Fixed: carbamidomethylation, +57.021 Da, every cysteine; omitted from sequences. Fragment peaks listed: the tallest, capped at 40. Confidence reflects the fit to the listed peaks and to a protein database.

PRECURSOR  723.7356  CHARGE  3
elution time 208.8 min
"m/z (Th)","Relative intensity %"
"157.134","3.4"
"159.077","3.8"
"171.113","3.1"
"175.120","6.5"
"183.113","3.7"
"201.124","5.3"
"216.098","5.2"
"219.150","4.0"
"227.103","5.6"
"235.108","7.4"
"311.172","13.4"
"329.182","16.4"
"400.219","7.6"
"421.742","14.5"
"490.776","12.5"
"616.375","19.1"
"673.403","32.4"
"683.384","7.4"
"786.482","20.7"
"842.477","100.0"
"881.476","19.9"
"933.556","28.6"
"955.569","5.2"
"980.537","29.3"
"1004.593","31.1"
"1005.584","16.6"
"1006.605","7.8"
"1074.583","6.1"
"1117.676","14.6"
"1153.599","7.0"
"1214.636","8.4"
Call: KEVVDPAAAVYAIPELASLGR (strong)
Modified residues: none
Formula: C98H161N25O30
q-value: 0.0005
Labelled peaks:
175.12,y_1
616.38,y_6
842.48,y_8
421.74,y_8^2+
955.57,y_9
881.48,b_9
980.54,b_10
490.78,b_10^2+
1214.64,b_12
159.08,int AS
171.11,int AV
183.11,int SL-H2O
201.12,int SL
227.10,int PE
235.11,int YA
311.17,int PAAA
329.18,int ASLG

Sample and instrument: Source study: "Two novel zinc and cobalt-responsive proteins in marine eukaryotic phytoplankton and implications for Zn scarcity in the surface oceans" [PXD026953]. The sample: organism: Thalassiosira pseudonana; strain: CCMP1335; material: whole cells; treatment: zinc added (no cobalt); time: log phase; medium: EDTA-buffered trace metal seawater medium. Proteins were digested with trypsin. Note that the instrument was Q Exactive.